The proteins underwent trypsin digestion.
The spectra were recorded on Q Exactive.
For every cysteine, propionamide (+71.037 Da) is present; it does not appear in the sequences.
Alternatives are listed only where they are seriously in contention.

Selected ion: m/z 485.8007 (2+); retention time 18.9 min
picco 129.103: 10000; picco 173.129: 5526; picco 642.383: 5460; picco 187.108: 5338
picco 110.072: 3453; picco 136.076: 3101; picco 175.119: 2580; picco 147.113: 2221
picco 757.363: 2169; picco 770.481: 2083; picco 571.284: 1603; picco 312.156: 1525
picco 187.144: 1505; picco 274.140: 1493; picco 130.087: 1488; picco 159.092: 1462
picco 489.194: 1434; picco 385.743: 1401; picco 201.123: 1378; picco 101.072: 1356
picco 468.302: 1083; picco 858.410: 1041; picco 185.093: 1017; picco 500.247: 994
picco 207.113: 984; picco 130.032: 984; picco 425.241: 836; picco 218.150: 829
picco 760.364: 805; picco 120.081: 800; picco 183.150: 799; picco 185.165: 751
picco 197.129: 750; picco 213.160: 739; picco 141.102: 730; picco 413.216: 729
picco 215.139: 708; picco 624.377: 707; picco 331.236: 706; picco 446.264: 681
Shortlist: {"TVKPVDLAK": "99%"}
Chemical formula: C44H79N11O13
Calculated mass: 969.5859 Da
Error: +1.0 ppm
Cleavages seen: 6 of 8
Order not fixed by the main ion series: T1-V2, P4-V5
Peaks accounted for: 129.10: y1-H2O | 173.13: a2 | 642.38: y6 | 147.11: y1 | 770.48: y7 | 312.16: internal PVD | 130.09: y1-NH3 | 385.74: y7++ | 201.12: b2 | 425.24: internal PVDL | 218.15: y2 | 624.38: y6-H2O | 331.24: y3 | 446.26: y4